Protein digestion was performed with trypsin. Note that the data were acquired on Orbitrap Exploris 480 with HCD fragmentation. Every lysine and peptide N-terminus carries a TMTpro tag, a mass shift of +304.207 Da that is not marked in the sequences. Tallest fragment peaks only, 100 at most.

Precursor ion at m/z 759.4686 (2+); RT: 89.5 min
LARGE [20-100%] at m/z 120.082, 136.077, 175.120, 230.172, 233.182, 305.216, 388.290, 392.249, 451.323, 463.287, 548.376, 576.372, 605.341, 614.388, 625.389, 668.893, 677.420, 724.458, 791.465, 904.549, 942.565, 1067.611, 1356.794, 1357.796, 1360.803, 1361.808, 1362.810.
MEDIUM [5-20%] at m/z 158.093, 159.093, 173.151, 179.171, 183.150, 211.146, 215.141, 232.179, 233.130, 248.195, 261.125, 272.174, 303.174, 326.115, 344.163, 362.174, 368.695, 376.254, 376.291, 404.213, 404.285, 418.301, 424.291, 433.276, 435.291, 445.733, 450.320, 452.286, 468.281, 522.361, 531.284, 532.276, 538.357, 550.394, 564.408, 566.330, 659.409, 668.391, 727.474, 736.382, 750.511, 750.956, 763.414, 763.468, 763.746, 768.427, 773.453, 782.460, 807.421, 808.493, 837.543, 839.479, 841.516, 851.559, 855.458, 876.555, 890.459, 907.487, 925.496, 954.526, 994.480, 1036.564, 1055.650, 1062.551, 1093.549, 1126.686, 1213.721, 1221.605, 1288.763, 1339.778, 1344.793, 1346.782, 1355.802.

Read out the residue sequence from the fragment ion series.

The precursor ion (m/z 759.4686, charge 2+) has a neutral mass of 1516.923 Da.

Starting from water plus a proton (19.018), the y series reads from the C-terminus:
y1 451.323: +432.305 = K(+304.21)
y2 614.388: +163.065 = Y
y3 727.474: +113.086 = L/I
y4 841.516: +114.042 = N
y5 942.565: +101.049 = T
y6 1055.650: +113.085 = L/I
y7 1126.686: +71.036 = A
What is left from the last y ion to MH+: 391.24 = S with the terminal +304.21

b series, read from the N-terminus, starting from a proton (1.007):
b1 392.249: +391.242 = S with the terminal +304.21
b2 463.287: +71.038 = A
b3 576.372: +113.085 = L/I
b4 677.420: +101.048 = T
b5 791.465: +114.045 = N
b6 904.549: +113.084 = L/I
b7 1067.611: +163.062 = Y
From the last b ion to the whole peptide (MH+, less water): 432.31 = K(+304.21)

The peptide in the match is SALTNIYK, at 1516.911 Da by calculation. Note that the steps do not separate L from I.

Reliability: 0.99
Annotated peaks: y_1 451.323 | y_2 614.388 | y_3 727.474 | y_4 841.516 | y_5 942.565 | y_6 1055.650 | y_7 1126.686 | b_1 392.249 | b_2 463.287 | b_3 576.372 | b_4 677.420 | b_5 791.465 | b_6 904.549 | b_7 1067.611 | b_4-H2O 659.409 | b_5-H2O 773.453 | a_2 435.291 | a_3 548.376 | a_5 763.468 | a_6 876.555 | prec-NH3++ 750.956 | imm(Y) 136.077 | tag ion 305.216